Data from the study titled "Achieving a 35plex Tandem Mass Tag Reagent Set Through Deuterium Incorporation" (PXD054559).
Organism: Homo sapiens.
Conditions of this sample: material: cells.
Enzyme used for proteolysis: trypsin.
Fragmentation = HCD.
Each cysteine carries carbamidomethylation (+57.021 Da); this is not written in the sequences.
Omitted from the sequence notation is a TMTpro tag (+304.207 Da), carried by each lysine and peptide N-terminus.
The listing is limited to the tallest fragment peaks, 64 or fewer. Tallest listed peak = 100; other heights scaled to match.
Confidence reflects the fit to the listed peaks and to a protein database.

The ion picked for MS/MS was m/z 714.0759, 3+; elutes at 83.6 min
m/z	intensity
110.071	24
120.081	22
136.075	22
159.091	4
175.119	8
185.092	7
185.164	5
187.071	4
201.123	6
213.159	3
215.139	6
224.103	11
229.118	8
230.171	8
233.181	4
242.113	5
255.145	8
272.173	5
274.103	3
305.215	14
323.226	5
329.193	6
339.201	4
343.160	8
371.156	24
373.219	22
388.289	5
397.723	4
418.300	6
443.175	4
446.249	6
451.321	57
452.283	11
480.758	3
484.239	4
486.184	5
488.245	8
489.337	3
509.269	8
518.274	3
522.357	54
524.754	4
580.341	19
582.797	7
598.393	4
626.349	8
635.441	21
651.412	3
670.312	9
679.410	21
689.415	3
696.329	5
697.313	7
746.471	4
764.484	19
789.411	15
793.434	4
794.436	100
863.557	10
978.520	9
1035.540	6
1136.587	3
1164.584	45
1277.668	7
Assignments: y1 +K 451.321; y2 +A 522.357; y3 +L 635.441; y4 +E 764.484; y5 +V 863.557; b1 +F 452.283; b2 +Q 580.341; b3 +V 679.410; b4 +D 794.436; b6 +PS 978.520; b7 +G 1035.540; b8 +E 1164.584; b9 +I 1277.668; y4-H2O 746.471; a3 651.412; a8 1136.587; PS internal 185.092; IV-CO internal 185.164; GE internal 187.071; VE-CO internal 201.123; IV internal 213.159; PSG-H2O internal 224.103; VE internal 229.118; PSG internal 242.113; SGE internal 274.103; QVD internal 343.160; PSGE internal 371.156; PSGEI internal 484.239; immonium F 120.081; whole tag 305.215
Best match: FQVDPSGEIVELAK - almost certain
Formula: C85[13C]14H160N18[15N]4O29; Matched intensity: 68%; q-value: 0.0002; Observed mass: 2139.206 Da; Residues the ladder does not order: P5-S6